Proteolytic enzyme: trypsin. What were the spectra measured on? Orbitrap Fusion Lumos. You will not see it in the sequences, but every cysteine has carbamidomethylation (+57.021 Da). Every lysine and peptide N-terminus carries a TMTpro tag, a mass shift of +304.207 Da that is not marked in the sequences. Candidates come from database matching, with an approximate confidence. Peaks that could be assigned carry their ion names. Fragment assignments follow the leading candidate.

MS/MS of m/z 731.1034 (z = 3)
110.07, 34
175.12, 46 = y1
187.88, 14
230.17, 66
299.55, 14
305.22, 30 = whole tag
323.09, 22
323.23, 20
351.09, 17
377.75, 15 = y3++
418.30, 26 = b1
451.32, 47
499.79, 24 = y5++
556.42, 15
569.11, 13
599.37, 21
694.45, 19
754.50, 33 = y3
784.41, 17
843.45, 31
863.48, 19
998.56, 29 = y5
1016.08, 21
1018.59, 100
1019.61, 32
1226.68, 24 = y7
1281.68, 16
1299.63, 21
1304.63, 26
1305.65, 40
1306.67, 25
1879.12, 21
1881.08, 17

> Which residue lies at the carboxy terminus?
Arginine (R)

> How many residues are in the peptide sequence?
10 residues long.

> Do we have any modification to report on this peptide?
None to report.

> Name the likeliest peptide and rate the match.
LKDIDEDFKR (confident)

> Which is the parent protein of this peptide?
Atlastin-2 (Atl2, Q6PA06), residues 313 to 322.

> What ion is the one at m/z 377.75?
Peak m/z 377.75 -> y3++: the last 3 residues (FKR), charge 2+.

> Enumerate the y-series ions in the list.
y1, y3, y5 and y7.